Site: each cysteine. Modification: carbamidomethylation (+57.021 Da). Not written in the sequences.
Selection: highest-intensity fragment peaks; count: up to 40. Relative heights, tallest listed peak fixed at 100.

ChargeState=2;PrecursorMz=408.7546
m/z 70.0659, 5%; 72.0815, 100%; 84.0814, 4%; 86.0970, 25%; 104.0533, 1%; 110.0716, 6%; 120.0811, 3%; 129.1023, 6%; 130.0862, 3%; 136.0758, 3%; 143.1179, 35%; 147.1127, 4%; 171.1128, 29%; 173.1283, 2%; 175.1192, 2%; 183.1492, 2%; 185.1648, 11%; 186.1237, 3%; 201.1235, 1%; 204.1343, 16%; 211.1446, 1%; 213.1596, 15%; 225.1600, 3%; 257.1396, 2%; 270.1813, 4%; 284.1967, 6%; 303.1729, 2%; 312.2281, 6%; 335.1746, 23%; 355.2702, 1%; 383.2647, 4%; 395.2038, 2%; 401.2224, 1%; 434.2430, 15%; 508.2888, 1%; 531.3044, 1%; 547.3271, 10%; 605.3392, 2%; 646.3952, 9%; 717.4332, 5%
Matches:
1. VAVLVMGK | 0.99
PTMs: none
Calculated monoisotopic mass: 815.4939 Da
Error: +0.9 ppm
Cleavages seen: 7 of 7
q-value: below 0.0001
From protein: GDH/6PGL endoplasmic bifunctional protein (h6pd, A0A8P4G5N0)
Organism: Dicentrarchus labrax
Neutral mass: 815.495 Da
Order taken from the database: none
Interpreted peaks:
m/z 70.0659, 5% ?; 72.0815, 100% imm(V); 84.0814, 4% imm(K-NH3); 86.0970, 25% imm(L/I); 104.0533, 1% imm(M); 110.0716, 6% ?; 120.0811, 3% ?; 129.1023, 6% y1-H2O; 130.0862, 3% y1-NH3; 136.0758, 3% ?; 143.1179, 35% a2; 147.1127, 4% y1; 171.1128, 29% b2; 173.1283, 2% ?; 175.1192, 2% ?; 183.1492, 2% ?; 185.1648, 11% internal-VL-CO; 186.1237, 3% y2-H2O; 201.1235, 1% ?; 204.1343, 16% y2; 211.1446, 1% ?; 213.1596, 15% internal-VL; 225.1600, 3% ?; 257.1396, 2% ?; 270.1813, 4% b3; 284.1967, 6% internal-AVL; 303.1729, 2% ?; 312.2281, 6% internal-VLV; 335.1746, 23% y3; 355.2702, 1% a4; 383.2647, 4% b4; 395.2038, 2% ?; 401.2224, 1% internal-LVMG; 434.2430, 15% y4; 508.2888, 1% ?; 531.3044, 1% ?; 547.3271, 10% y5; 605.3392, 2% ?; 646.3952, 9% y6; 717.4332, 5% y7

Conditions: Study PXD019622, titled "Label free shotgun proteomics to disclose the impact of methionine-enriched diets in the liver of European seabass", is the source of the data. The biological material was derived from Dicentrarchus labrax. Sample conditions: material: liver; time: 85 days of feeding. Digestion: trypsin. The mass spectrometer was Q Exactive.